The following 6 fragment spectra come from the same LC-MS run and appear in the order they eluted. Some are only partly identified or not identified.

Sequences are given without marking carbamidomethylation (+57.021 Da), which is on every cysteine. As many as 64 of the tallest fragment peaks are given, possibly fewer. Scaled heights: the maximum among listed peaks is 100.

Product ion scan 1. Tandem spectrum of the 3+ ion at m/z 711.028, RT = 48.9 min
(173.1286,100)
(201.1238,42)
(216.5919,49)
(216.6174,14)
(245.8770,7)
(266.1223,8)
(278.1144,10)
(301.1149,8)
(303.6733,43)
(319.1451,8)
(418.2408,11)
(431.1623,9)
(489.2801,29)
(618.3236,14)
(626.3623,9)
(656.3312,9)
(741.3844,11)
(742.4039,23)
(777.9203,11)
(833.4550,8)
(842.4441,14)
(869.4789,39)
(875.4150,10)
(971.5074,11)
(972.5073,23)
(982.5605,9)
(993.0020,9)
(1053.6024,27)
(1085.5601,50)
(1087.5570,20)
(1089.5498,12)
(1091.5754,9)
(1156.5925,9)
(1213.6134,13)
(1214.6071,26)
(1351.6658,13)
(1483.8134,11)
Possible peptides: {"FN(deam)GQEASETLAIKDHTAAVK": "85%"}
Formula: C92H147N25O33 | Share of listed intensity explained: 22% | Protein match: Acetate kinase (ackA, Q8DS57) | Neutral mass: 2130.062 Da
Annotated peaks: 301.1149 = internal N(deam)GQ; 626.3623 = y6; 741.3844 = y7; 742.4039 = y14^2; 777.9203 = y15^2; 842.4441 = y16^2; 869.4789 = y8; 982.5605 = y9; 1053.6024 = y10; 1483.8134 = y14

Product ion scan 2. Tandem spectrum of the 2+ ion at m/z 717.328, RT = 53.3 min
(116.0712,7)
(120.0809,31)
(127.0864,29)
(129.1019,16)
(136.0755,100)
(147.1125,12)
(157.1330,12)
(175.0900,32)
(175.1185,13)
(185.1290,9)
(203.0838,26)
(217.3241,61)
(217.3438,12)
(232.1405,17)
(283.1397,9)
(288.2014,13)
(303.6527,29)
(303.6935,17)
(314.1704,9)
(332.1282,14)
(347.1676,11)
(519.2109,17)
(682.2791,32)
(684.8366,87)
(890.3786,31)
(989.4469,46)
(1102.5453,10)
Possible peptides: {"AMEIVEN(deam)ENDLR": "50%", "AMEIVENEN(deam)DLR": "45%"}
Positional isomers that this scan does not fully resolve.
Protein match: Carbamoyl phosphate synthase large chain (carB, A0AAX1K498) | Neutral mass: 1432.641 Da
Annotated peaks, taking the likeliest candidate: 175.0900 = a2; 175.1185 = y1; 203.0838 = b2; 288.2014 = y2; 332.1282 = b3; 890.3786 = y7; 989.4469 = y8; 1102.5453 = y9

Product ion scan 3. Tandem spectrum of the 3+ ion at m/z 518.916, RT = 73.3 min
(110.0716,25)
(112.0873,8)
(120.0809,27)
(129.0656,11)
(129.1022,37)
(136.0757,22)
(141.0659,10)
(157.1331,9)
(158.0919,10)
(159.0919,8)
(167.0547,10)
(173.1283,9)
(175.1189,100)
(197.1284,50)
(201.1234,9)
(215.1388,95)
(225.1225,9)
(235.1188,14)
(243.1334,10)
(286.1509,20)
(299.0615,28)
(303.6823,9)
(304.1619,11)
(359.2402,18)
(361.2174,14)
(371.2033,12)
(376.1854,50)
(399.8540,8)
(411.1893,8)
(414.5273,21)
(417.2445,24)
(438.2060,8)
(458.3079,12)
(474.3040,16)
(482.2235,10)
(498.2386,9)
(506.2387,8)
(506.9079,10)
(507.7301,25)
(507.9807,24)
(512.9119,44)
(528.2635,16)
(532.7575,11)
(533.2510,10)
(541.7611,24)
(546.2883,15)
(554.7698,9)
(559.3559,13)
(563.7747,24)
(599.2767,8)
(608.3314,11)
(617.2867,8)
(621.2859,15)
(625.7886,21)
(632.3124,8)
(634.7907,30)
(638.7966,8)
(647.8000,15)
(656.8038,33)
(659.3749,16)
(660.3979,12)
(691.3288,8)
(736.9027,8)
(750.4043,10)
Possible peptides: none found
Neutral mass: 1553.726 Da

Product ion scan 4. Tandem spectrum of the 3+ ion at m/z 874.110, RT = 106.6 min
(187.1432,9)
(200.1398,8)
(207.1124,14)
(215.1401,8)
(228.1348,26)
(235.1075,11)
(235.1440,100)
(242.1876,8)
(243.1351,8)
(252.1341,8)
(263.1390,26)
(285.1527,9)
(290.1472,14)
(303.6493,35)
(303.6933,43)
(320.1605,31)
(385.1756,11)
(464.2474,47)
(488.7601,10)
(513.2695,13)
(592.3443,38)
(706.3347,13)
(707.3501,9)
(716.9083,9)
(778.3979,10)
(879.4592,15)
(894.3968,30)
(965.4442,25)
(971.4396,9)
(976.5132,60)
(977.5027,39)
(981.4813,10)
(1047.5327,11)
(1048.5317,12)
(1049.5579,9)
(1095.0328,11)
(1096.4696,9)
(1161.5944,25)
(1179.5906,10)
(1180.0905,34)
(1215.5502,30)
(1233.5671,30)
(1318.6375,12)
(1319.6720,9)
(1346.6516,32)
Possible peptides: {"YVGLNLSDYVSIINAPTADKPYGK + a sodium ion in place of a proton (+21.982 Da) (site open)": "40%"}
Neutral mass: 2619.308 Da
Annotated peaks: 200.1398 = internal LN-CO; 228.1348 = internal LN; 235.1440 = a2; 263.1390 = b2; 285.1527 = internal GLN; 320.1605 = b3; 464.2474 = y4; 488.7601 = y9^2; 513.2695 = internal PTADK; 592.3443 = y5; 778.3979 = y7; 879.4592 = y8; 976.5132 = y9; 1047.5327 = y10; 1048.5317 = y10 13C; 1161.5944 = y11; 1179.5906 = y22^2; 1215.5502 = b11-H2O; 1233.5671 = b11; 1346.6516 = b12

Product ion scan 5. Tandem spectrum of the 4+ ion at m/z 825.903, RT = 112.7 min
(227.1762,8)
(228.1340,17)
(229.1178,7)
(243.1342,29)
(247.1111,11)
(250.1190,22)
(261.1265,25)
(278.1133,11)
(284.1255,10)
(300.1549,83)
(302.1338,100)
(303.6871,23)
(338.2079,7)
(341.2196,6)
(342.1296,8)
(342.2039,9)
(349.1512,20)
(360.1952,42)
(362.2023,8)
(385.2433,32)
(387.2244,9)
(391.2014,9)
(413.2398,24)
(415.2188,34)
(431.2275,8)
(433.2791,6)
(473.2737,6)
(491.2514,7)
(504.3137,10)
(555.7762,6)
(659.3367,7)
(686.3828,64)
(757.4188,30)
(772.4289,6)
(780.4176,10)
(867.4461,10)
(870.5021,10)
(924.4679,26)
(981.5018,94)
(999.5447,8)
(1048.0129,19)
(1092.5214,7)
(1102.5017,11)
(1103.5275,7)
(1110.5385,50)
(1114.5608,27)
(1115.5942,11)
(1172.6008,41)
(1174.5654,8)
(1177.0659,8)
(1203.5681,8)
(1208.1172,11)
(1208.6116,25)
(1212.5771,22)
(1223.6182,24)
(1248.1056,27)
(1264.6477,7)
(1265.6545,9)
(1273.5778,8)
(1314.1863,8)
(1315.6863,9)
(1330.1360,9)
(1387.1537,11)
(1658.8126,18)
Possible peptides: {"TAEIIN(deam)YAAEEGLRMEGEVLEGGSFEAASKK": "80%", "TAEIINYAAEEGLRMEGEVLEGGSFEAASKK as its M+1 isotope": "10%"}
The extra dalton could be deamidation or an isotope peak.
Protein match: NADP-dependent glyceraldehyde-3-phosphate dehydrogenase (gapN, Q59931) | Neutral mass: 3299.583 Da
Annotated peaks, taking the likeliest candidate: 284.1255 = b3-H2O; 300.1549 = internal EGL; 302.1338 = b3; 342.2039 = internal IIN(deam); 349.1512 = internal GGSF; 387.2244 = a4; 415.2188 = b4; 433.2791 = y4; 491.2514 = y10^2; 504.3137 = y5; 555.7762 = y11^2; 780.4176 = y7; 867.4461 = y8; 924.4679 = y9; 981.5018 = y10; 1048.0129 = y20^2; 1092.5214 = y11-H2O; 1103.5275 = y21-H2O^2; 1110.5385 = y11; 1177.0659 = y22^2; 1203.5681 = y23-H2O^2; 1212.5771 = y23^2; 1223.6182 = y12; 1248.1056 = y24^2; 1387.1537 = y26^2

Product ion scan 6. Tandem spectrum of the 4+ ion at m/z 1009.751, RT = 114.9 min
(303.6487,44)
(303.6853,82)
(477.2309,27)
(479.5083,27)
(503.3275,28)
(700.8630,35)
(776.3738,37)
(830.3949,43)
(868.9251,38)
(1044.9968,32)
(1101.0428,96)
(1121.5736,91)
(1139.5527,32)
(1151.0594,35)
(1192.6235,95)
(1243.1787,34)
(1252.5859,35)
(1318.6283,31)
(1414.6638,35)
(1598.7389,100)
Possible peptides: {"LAYEIQDFREGLYHVIN(deam)VETEDAHALNEFDRLSK": "30%", "LAYEIQDFREGLYHVINVETEDAHALNEFDRLSK as its M+1 isotope": "15%", "LAYEIQ(deam)DFREGLYHVINVETEDAHALNEFDRLSK": "10%"}
Neutral mass: 4034.975 Da
Annotated peaks, taking the likeliest candidate: 477.2309 = b4; 503.3275 = y4; 700.8630 = y12^2; 1044.9968 = y18^2; 1121.5736 = y9; 1151.0594 = y20^2; 1192.6235 = y10; 1252.5859 = b21-NH3^2; 1318.6283 = b22^2

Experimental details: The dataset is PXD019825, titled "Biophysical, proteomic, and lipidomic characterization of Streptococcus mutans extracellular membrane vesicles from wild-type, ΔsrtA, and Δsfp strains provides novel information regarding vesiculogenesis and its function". Organism(s): Streptococcus mutans serotype C. Sample conditions: material: cytoplasmic membrane; medium: Terleckyj defined medium; genotype: wild type. The digesting enzyme was trypsin. The measurements were made on Q Exactive HF.